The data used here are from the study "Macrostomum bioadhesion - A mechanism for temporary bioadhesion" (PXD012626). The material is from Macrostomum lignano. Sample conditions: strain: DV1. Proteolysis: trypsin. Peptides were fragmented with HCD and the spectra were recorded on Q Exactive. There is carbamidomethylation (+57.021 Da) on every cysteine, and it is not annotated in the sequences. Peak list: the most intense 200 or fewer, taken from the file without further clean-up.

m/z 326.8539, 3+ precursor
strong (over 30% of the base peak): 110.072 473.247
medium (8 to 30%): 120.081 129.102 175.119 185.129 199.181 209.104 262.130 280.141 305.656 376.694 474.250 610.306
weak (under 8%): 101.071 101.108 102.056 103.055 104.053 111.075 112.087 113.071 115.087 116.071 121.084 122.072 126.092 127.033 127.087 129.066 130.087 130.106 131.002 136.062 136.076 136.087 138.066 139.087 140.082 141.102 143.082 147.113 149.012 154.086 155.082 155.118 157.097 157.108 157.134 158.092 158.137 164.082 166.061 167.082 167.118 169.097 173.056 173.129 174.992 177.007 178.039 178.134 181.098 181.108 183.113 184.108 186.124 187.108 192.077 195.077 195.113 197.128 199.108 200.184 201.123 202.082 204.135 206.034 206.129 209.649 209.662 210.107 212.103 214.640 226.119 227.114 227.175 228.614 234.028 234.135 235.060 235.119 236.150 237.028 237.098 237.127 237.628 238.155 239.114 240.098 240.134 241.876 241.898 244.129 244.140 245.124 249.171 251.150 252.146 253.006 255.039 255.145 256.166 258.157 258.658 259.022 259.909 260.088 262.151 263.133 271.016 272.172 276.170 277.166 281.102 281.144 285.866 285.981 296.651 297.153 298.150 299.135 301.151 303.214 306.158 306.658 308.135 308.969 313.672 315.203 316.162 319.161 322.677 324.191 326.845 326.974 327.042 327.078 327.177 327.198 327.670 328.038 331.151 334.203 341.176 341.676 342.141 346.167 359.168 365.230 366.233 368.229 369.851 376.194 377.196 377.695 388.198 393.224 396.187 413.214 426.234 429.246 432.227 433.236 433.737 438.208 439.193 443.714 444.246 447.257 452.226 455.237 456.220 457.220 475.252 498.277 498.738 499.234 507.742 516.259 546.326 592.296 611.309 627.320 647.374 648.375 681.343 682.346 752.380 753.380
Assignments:
| m/z | ion |
|---|---|
| 175.12 | y1 |
| 262.15 | y2 |
| 376.19 | y3 |
| 473.25 | y4 |
| 237.13 | y4^2 |
| 610.31 | y5 |
| 305.66 | y5^2 |
| 681.34 | y6 |
| 341.18 | y6^2 |
| 752.38 | y7 |
| 376.69 | y7^2 |
| 433.24 | y8^2 |
| 227.18 | b2 |
| 157.11 | y1-H2O |
| 158.09 | y1-NH3 |
| 244.14 | y2-H2O |
| 245.12 | y2-NH3 |
| 359.17 | y3-NH3 |
| 455.24 | y4-H2O |
| 456.22 | y4-NH3 |
| 228.61 | y4-NH3^2 |
| 592.30 | y5-H2O |
| 296.65 | y5-H2O^2 |
| 199.18 | a2 |
| 115.09 | int AA-CO |
| 143.08 | int AA |
| 157.13 | int LA-CO |
| 181.11 | int AH-CO |
| 184.11 | int PN-CO |
| 185.13 | int LA |
| 202.08 | int NS |
| 209.10 | int AH |
| 212.10 | int PN |
| 235.12 | int HP |
| 256.17 | int LAA |
| 280.14 | int AAH |
| 299.14 | int PNS |
| 306.16 | int AHP |
| 377.20 | int AAHP |
| 393.22 | int LAAH |
| 110.07 | immonium H |
| 112.09 | immonium R-NH3 |
| 111.08 | immonium H M+1 |
| 158.14 | int LA-CO M+1 |
| 200.18 | a2 M+1 |
| 210.11 | int AH M+1 |
| 237.63 | y4^2 M+1 |
| 281.14 | int AAH M+1 |
| 297.15 | y5-H2O^2 M+1 |
| 341.68 | y6^2 M+1 |
| 433.74 | y8^2 M+1 |
| 457.22 | y4-NH3 M+1 |
| 474.25 | y4 M+1 |
| 475.25 | y4 M+2 |
| 611.31 | y5 M+1 |
| 682.35 | y6 M+1 |
| 753.38 | y7 M+1 |
Top candidate: ILAAHPNSR
Chance of being right: 0.99
Mods: none; Calculated mass: 977.5407 Da; Error: -0.8 ppm; Observed mass: 977.540 Da; Order not fixed by the main ion series: none